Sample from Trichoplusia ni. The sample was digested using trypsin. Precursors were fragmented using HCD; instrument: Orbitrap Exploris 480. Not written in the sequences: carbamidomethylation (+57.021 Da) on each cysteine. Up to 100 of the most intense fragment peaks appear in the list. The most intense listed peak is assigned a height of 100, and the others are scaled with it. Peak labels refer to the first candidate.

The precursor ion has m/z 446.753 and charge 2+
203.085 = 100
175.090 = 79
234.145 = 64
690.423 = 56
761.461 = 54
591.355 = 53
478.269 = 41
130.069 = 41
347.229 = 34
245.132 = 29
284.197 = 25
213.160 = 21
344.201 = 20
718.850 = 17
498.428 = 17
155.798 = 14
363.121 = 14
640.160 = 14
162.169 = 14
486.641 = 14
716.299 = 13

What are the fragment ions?
203.085 b2+, 175.090 a2+, 234.145 y2+, 690.423 y6+, 761.461 y7+, 591.355 y5+, 478.269 y4+, 347.229 y3+, 245.132 internal IM, 284.197 internal AVI, 213.160 internal VI, 344.201 internal VIM

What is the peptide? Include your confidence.
MAVIMLSK, probability 99%